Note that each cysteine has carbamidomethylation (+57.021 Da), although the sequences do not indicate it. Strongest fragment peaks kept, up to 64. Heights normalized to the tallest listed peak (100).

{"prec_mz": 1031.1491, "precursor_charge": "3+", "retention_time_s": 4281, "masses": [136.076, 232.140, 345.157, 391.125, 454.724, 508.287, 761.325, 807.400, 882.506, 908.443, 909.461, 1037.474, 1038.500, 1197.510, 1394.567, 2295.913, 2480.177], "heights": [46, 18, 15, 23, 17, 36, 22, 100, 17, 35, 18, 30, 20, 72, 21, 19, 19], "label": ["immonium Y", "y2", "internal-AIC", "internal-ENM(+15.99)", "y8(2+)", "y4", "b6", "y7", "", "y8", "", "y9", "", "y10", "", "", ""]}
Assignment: AWLENM(+15.99)PYNIYIGEAICETPSDLYGR 0.90
PTMs: oxidation on M6
Formula: C138H203N33O44S2
Calculated monoisotopic mass: 3090.4103 Da
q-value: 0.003
Measured neutral mass: 3090.425 Da

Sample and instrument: Species listed for the study: Mus musculus and Rattus norvegicus. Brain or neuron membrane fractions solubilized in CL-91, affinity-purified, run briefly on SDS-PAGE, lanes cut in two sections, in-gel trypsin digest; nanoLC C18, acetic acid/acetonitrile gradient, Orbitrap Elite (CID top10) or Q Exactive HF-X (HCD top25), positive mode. Proteolytic enzyme: trypsin.